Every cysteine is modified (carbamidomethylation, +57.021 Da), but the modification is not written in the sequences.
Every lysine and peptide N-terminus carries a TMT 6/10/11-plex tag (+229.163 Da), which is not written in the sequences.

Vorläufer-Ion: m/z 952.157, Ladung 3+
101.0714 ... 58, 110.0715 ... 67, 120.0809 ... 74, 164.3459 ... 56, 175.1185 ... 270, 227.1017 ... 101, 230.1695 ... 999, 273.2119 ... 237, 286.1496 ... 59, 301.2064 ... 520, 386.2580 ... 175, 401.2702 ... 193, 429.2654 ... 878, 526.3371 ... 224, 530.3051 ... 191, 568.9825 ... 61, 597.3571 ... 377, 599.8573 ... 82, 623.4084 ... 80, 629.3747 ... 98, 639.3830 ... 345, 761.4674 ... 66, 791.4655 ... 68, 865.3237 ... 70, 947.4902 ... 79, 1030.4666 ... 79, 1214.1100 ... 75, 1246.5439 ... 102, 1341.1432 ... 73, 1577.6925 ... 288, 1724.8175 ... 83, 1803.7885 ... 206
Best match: AQPAPKPEPSFSEY[+79.9663]ASVQVQR
Confidence: 0.98
Modified residues: phosphorylation on Y14
Molecular formula: C119[13C]8H199N30[15N]2O40P
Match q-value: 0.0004
Observed mass: 2853.449 Da
Residues the ladder does not order: P3-A4, P5-K6, P7-E8, P9-F11, S12-E13, Y14-S16, Q18-Q20
Ions assigned:
* 230.1695 = whole tag
* 429.2654 = b2
* 301.2064 = b1
* 597.3571 = b4
* 639.3830 = b8++
* 1577.6925 = y13
* 175.1185 = y1
* 273.2119 = a1
* 526.3371 = b6++
* 1803.7885 = y15
* 401.2702 = a2
* 530.3051 = y4
* 1246.5439 = y10
* 227.1017 = int(PE)
* 629.3747 = y5
* 623.4084 = int(PAPK)
* 1030.4666 = y8
* 120.0809 = imm. F
* 286.1496 = y2-NH3
* 101.0714 = imm. Q

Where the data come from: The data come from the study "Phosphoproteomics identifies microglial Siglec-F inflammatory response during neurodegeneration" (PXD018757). Species: Mus musculus. Conditions of this sample: method: TMT labelled, phosphopeptide enrichment, LC-MS/MS; extract: phosphotyrosine enrichment. Protease for the digest: trypsin. Precursors were fragmented using HCD.